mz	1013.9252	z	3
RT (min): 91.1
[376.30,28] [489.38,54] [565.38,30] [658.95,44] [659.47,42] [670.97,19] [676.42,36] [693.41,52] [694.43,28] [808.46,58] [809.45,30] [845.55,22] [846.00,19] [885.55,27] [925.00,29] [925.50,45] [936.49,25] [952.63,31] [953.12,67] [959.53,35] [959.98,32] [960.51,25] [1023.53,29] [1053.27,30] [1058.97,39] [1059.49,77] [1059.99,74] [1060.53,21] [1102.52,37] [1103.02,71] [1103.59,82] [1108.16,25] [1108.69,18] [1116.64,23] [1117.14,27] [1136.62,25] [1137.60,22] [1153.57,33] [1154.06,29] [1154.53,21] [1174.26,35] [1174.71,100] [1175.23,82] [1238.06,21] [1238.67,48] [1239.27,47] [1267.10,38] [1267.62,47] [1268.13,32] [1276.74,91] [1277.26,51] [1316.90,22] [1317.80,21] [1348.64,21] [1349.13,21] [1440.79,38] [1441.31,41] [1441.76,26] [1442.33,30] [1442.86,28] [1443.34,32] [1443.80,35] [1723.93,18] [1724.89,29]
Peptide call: (+304.21)-ALPGQLK(+304.21)PFETLLSQN(+0.98)QGGK(+304.21)
How sure: 0.95
Theoretical neutral mass: 3038.7586 Da; Precursor error: -1.6 ppm; Explained intensity: 29%; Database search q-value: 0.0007; Protein's organism: Homo sapiens; Residues whose order the peaks leave open: P3-K7, P8-E10, T11-L12, G19-K20
Peaks accounted for: 376.30 b1 | 489.38 b2 | 565.38 y3 | 658.95 b7²⁺ | 693.41 y4 | 694.43 y4 13C | 808.46 y5 | 809.45 y5 13C | 845.55 b10²⁺ | 936.49 y6 | 952.63 b12²⁺ | 1023.53 y7 | 1108.16 b15-NH3²⁺ or b15-H2O²⁺ | 1117.14 b15²⁺ | 1136.62 y8 | 1137.60 y8 13C | 1174.26 b16²⁺ | 1238.67 b17²⁺ | 1267.10 b18²⁺ | 1316.90 b7 | 1317.80 b7 13C | 1723.93 y13

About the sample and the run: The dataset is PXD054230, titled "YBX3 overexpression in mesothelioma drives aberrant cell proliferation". Species: Homo sapiens. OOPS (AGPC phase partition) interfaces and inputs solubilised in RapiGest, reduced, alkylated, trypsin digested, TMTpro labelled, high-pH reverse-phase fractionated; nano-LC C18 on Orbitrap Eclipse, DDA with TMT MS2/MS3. Sample conditions: material: cultured cells; mixed conditions: mesothelioma patient-derived cell lines 7T, 8T, 13T and healthy primary control cells. Peptides were produced with trypsin as the protease. Fragmented using CID. Fragments were measured at unit resolution, so match them within 0.5 m/z.